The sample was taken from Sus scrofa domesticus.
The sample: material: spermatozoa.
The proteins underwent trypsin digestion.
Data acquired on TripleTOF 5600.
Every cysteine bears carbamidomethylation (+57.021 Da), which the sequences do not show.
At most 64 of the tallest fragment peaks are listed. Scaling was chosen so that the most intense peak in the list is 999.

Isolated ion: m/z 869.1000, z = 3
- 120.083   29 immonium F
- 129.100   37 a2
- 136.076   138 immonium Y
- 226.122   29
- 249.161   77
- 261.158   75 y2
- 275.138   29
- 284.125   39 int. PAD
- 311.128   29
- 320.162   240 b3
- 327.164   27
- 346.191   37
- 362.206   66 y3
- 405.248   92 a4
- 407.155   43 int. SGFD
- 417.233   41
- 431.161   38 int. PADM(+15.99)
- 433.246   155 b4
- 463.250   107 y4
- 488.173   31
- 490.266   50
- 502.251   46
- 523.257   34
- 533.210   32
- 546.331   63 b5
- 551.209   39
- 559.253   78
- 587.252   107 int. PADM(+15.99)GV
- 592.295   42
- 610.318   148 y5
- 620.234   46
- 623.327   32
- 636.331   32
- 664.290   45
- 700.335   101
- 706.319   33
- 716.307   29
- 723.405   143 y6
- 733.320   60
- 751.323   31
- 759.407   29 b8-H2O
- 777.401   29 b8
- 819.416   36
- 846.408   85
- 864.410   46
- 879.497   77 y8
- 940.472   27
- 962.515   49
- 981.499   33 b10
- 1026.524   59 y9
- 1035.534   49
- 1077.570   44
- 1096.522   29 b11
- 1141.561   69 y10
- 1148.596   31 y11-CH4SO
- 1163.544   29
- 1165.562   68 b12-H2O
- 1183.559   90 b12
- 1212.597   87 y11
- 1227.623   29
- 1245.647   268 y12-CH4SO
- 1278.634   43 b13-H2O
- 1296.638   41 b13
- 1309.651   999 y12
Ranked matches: {"GVYIIGSSGFDSIPADM(+15.99)GVIFTTNK": "firm, 99%"}
Elemental formula: C117H181N27O38S; Monoisotopic mass: 2604.2782 Da; Share of listed intensity explained: 71%; Bonds covered: 17 of 24; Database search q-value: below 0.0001; Observed mass: 2604.278 Da; Residues the ladder does not order: G1-Y3, G6-S8, G9-F10, G18-V19, N24-K25